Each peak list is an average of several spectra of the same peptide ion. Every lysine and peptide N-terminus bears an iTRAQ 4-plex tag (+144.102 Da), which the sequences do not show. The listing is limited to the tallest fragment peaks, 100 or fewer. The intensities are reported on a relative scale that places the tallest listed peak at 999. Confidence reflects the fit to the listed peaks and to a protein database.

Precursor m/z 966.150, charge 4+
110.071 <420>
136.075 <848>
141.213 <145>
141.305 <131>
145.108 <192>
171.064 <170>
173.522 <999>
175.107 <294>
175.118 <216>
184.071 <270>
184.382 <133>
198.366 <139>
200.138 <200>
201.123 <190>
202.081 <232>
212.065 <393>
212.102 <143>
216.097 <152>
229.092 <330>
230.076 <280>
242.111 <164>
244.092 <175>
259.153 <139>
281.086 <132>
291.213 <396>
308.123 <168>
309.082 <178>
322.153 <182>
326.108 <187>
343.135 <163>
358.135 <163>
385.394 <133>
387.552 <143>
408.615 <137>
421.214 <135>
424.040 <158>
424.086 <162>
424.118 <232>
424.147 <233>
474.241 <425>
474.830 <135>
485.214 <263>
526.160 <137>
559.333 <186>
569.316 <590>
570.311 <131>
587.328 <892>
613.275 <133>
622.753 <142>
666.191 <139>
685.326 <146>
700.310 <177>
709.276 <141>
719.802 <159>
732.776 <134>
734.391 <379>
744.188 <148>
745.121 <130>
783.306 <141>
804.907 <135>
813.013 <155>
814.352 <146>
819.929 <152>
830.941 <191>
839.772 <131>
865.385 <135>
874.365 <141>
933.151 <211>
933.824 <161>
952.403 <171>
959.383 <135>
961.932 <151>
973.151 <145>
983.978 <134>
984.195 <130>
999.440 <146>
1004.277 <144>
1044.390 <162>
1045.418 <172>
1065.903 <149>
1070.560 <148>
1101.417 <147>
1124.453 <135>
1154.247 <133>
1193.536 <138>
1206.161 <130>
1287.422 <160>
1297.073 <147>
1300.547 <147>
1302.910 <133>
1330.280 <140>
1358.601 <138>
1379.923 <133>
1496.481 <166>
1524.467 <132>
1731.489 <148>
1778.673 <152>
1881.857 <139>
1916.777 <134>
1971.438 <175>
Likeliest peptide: NQSLFQNDESNNNNNNFSGYNNSGDDNSQYM[+15.9949]R [high, 90%]
Modifications: oxidation on M31
Chemical formula: C152[13C]3H225N50[15N]O64S
Calculated mass: 3860.5711 Da
Bonds covered: 12 of 31
Order taken from the database: Q2-S3, Q6-S23
Peak identities:
587.328	b4
136.075	imm(Y)
569.316	b4-18
474.241	b3
734.391	b5
485.214	y3
175.118	y1
145.108	cleaved tag
559.333	a4
322.153	y2
700.310	y5
308.123	int. SGY
343.135	int. NNN
358.135	int. QND
1044.390	y8
1101.417	y9
814.352	y6
259.153	b1
421.214	y3-64
1124.453	y10-64
865.385	y7-64
613.275	y4
570.311	b4-17

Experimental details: Organism: Plasmodium falciparum. Fragment ions were generated by HCD.